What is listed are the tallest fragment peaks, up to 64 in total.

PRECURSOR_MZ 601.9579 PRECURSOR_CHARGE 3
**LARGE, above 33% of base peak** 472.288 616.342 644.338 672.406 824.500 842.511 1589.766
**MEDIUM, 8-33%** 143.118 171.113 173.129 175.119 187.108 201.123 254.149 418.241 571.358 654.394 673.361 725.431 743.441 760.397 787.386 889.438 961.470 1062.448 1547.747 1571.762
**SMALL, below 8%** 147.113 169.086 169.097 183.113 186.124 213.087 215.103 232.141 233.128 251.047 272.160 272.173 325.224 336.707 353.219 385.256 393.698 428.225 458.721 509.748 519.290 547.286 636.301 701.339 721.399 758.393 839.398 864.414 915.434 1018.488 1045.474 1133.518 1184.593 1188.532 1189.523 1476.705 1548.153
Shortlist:
1. DVGRPNFEESGPTSVGR 99%
Calculated monoisotopic mass: 1802.8547 Da; Backbone bonds with an ion: 11 of 16; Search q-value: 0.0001; Taxon: Mus musculus; Order taken from the database: D1-V2, G3-R4, P5-F7, S14-V15
Ion assignments: 175.12 y1, 187.11 a2, 215.10 b2, 232.14 y2, 393.70 b7^2, 418.24 y4, 428.23 b4, 509.75 y10^2, 519.29 y5, 616.34 y6, 673.36 y7, 760.40 y8, 889.44 y9, 915.43 b8, 1018.49 y10, 1188.53 b11, 1571.76 y15-18, 1589.77 y15

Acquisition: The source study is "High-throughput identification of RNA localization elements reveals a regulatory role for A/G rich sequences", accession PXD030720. The sample was obtained from Mus musculus. Sample conditions: material: RNA pull-down eluate from differentiated neuronal cell lysate; extract: desthiobiotinylated RNA affinity purification. The protease here was trypsin. MS/MS acquired on Q Exactive HF. Note that fragments of known charge are reported as if singly charged.